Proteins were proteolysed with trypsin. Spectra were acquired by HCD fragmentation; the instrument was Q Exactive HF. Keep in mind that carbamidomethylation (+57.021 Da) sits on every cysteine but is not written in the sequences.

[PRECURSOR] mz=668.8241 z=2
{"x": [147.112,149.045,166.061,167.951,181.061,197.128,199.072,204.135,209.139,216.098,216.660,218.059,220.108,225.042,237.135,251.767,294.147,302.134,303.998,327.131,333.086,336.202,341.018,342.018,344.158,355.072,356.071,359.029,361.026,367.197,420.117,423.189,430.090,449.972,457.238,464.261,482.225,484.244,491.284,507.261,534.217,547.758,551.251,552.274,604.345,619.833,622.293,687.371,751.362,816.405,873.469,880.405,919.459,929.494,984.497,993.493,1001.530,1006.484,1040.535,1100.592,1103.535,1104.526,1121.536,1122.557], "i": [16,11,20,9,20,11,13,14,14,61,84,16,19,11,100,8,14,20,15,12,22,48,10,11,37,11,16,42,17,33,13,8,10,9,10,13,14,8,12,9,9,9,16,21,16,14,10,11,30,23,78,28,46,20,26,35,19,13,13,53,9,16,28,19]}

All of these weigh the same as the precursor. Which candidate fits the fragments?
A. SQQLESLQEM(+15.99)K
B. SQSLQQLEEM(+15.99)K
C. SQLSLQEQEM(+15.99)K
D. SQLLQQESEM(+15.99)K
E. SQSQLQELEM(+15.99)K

SQQLESLQEM(+15.99)K, option A. b and y ions that find a matching peak: 11 for A, 5 for B, 6 for C, 5 for D and 5 for E.

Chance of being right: 99%
Marked peaks: {"147.11": "y1", "199.07": "b2-NH3", "216.10": "b2", "294.15": "y2", "327.13": "b3-NH3", "344.16": "b3", "423.19": "y3", "457.24": "b4", "534.22": "y4-NH3", "551.25": "y4", "552.27": "y9-H2O++", "751.36": "y6", "816.41": "y7-CH4SO", "880.41": "y7", "929.49": "y8-CH4SO", "993.49": "y8", "1103.54": "y9-H2O", "1104.53": "y9-NH3", "1121.54": "y9"}
Likely also present: VHVQPAVDTSGVK (2+), giving b2 237.14, b3 336.20, b4 464.26, y5 491.28, y9 873.47, y11 1100.59